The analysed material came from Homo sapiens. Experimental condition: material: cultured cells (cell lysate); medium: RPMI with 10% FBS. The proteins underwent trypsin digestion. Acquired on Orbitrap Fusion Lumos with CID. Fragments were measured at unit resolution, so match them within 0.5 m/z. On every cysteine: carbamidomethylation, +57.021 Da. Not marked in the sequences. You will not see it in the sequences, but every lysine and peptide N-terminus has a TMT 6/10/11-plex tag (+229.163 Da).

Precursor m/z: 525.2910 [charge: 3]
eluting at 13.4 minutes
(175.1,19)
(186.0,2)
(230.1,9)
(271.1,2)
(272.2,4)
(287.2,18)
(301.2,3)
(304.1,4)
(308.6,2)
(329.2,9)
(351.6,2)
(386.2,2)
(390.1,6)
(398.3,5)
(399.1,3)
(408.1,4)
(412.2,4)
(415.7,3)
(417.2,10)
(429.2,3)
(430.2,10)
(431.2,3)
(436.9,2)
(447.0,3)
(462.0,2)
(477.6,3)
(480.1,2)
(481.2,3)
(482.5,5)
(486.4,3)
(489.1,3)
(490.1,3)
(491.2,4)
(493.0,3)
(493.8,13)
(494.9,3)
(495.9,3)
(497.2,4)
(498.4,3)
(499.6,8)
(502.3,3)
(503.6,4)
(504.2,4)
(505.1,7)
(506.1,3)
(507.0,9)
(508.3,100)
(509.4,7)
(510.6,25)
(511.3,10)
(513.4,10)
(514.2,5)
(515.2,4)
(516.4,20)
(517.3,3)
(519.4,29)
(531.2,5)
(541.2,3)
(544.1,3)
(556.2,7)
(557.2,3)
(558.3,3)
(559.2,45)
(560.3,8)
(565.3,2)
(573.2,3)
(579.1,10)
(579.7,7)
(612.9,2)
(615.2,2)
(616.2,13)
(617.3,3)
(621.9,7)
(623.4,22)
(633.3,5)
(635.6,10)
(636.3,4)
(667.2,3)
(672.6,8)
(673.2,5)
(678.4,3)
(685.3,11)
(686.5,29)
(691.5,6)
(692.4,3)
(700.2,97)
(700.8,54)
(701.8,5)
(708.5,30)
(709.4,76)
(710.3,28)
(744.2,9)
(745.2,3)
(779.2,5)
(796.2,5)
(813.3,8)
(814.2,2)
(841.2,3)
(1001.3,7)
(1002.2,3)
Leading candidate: VTEGQQERLER (0.99)
Molecular formula: C62[13C]4H113N20[15N]O23 | Mass error: +5.6 ppm | Share of listed intensity explained: 45% | Backbone bonds with an ion: 10 of 10 | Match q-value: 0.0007 | Order not fixed by the main ion series: none
Labelled peaks: y1 +R (175.1), y2 +E (304.1), y3 +L (417.2), y4 +R (573.2), y4 2+ (287.2), y5 2+ +E (351.6), y8 2+ +GQQ (508.3), y10 2+ +TE (623.4), b1 +V (329.2), b2 +T (430.2), b3 +E (559.2), b4 +G (616.2), b5 +Q (744.2), b8 2+ +QER (579.1), b9 2+ +L (635.6), b10 2+ +E (700.2), y5-NH3 (685.3), b2-H2O (412.2), b3-H2O (541.2), a1 (301.2), a3 (531.2), precursor-H2O 3+ (519.4), b2 iso1 (431.2), b3 iso1 (560.3), b4 iso1 (617.3), b5 iso1 (745.2)